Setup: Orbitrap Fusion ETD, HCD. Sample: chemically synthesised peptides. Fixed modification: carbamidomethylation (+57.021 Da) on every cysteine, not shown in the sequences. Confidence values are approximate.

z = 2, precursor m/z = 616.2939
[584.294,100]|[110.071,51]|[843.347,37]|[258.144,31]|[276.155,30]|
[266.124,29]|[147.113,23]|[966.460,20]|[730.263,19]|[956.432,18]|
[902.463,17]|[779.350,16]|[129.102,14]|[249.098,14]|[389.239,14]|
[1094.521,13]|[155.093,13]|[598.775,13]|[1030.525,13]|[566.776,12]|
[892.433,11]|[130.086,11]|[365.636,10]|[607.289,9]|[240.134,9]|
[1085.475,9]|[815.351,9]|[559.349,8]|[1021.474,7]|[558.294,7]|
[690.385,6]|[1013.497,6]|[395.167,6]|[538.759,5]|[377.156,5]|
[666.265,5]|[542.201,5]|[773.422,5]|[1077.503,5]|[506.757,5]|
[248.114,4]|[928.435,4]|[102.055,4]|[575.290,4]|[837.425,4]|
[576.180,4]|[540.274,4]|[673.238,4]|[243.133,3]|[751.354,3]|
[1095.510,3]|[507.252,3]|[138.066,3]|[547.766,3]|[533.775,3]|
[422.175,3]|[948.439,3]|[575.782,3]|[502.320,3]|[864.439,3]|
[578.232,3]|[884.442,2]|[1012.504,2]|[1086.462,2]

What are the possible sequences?
HQEM[Oxidation]MGLIEK (0.98)

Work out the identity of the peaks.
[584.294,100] [prec-CH4SO^2]|[110.071,51] [imm(H)]|[843.347,37] [b7]|[258.144,31] [y2-H2O]|[276.155,30] [y2]|
[266.124,29] [b2]|[147.113,23] [y1]|[966.460,20] [y8]|[730.263,19] [b6]|[956.432,18] [b8]|
[902.463,17] [y8-CH4SO]|[779.350,16] [b7-CH4SO]|[129.102,14] [y1-H2O]|[249.098,14] [b2-NH3]|[389.239,14] [y3]|
[1094.521,13] [y9]|[155.093,13] [none]|[598.775,13] [none]|[1030.525,13] [y9-CH4SO]|[566.776,12] [none]|
[892.433,11] [b8-CH4SO]|[130.086,11] [y1-NH3]|[365.636,10] [b6^2]|[607.289,9] [prec-H2O^2]|[240.134,9] [none]|
[1085.475,9] [b9]|[815.351,9] [a7]|[559.349,8] [y5]|[1021.474,7] [b9-CH4SO]|[558.294,7] [none]|
[690.385,6] [y6]|[1013.497,6] [none]|[395.167,6] [b3]|[538.759,5] [y9-H2O^2]|[377.156,5] [b3-H2O]|
[666.265,5] [b6-CH4SO]|[542.201,5] [b4]|[773.422,5] [y7-CH4SO]|[1077.503,5] [y9-NH3]|[506.757,5] [none]|
[248.114,4] [b2-H2O]|[928.435,4] [a8]|[102.055,4] [imm(E)]|[575.290,4] [none]|[837.425,4] [y7]|
[576.180,4] [none]|[540.274,4] [none]|[673.238,4] [b5]|[243.133,3] [internal IE]|[751.354,3] [none]|
[1095.510,3] [y9 isotope]|[507.252,3] [none]|[138.066,3] [none]|[547.766,3] [y9^2]|[533.775,3] [none]|
[422.175,3] [b7^2]|[948.439,3] [none]|[575.782,3] [none]|[502.320,3] [y4]|[864.439,3] [none]|
[578.232,3] [none]|[884.442,2] [none]|[1012.504,2] [none]|[1086.462,2] [b9 isotope]